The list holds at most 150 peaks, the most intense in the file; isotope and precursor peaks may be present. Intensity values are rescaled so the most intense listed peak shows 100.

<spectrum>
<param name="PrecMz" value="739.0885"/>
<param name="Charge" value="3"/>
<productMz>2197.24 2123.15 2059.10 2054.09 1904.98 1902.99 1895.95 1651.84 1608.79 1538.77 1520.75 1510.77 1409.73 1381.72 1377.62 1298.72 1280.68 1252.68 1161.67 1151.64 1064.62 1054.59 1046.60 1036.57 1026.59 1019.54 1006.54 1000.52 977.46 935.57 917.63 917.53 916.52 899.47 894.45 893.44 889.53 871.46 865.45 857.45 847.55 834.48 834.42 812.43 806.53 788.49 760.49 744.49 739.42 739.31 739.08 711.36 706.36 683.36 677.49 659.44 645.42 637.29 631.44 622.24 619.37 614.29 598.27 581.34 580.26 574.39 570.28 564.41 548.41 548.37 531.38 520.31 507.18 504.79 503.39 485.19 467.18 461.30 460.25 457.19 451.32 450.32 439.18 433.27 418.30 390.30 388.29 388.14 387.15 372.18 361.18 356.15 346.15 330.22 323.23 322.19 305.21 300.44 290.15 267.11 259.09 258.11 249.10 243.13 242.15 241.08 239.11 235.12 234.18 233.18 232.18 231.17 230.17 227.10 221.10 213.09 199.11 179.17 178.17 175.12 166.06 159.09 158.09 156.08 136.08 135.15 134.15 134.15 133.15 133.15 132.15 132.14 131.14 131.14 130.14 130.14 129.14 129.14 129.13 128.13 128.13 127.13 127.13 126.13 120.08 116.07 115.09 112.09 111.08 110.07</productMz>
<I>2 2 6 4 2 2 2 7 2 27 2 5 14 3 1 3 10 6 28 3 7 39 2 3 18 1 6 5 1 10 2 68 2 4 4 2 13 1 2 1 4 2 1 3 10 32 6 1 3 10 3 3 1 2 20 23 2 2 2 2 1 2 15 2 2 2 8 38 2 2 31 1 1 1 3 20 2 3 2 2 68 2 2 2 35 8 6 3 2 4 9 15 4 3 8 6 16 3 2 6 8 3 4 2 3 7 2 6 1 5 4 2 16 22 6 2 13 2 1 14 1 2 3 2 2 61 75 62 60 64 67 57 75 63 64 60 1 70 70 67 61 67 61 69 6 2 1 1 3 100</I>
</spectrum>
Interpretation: [TMTpro]-LIQEQ[Deamidated]HPEEELIK[TMTpro] (0.99)
Mods: a TMTpro tag on the N-terminus, deamidation on Q5 and a TMTpro tag on K13
Molecular formula: C87[13C]14H165N19[15N]4O31
Monoisotopic mass: 2214.2393 Da
Precursor error: +2.0 ppm
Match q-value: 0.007
From protein: Spectrin alpha chain, non-erythrocytic 1 (SPTAN1, Q13813)
Location: 215-227
Residues whose order the peaks leave open: none
Peak labels: immonium H 110.07, reporter ion 134.15, reporter ion 131.14, reporter ion 129.13, reporter ion 129.14, reporter ion 126.13, y1 451.32, b5 917.53, reporter ion 132.15, reporter ion 128.13, reporter ion 127.13, reporter ion 130.14, reporter ion 133.15, reporter ion 131.14, reporter ion 134.15, reporter ion 127.13, reporter ion 128.13, reporter ion 135.15, reporter ion 130.14, reporter ion 133.15, reporter ion 132.14, b6 1054.59, y2 564.41, b1 418.30, b4 788.49, b2 531.38, y7 1161.67, b10 1538.77, b3 659.44, int(PE) 227.10, y3 677.49, int(PEEE) 485.19, a6 1026.59, whole tag 305.21, int(PEEEL) 598.27, int(PEE) 356.15, b9 1409.73, int(PE-CO) 199.11, a5 889.53, y5 935.57, b8 1280.68, y4 806.53, a1 390.30, int(EQ[Deamidated]) 259.09, b11 1651.84, y6 1064.62, int(EQ[Deamidated]-H2O) 241.08, int(HP) 235.12, a4 760.49, int(Q[Deamidated]H) 267.11, a8 1252.68, a10 1510.77, int(EEL) 372.18, int(EEE) 388.14, a9 1381.72, immonium H M+1 111.08, y8 1298.72, a2 503.39, int(PEEELI) 711.36, int(QE) 258.11, b6-H2O 1036.57, int(IQ) 242.15, b7 1151.64, y7++ 581.34, int(QEQ[Deamidated]) 387.15, int(EL) 243.13, b10-H2O 1520.75, int(Q[Deamidated]H-CO) 239.11, a3 631.44, y11-NH3++ 834.42, reporter ion 129.14

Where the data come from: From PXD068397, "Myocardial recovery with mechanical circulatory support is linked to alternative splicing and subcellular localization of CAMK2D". Origin (species): Homo sapiens. The digesting enzyme was trypsin. The instrument used was Q Exactive HF-X. The peak lists were processed by MaxQuant, which moves fragments of known charge to their 1+ m/z.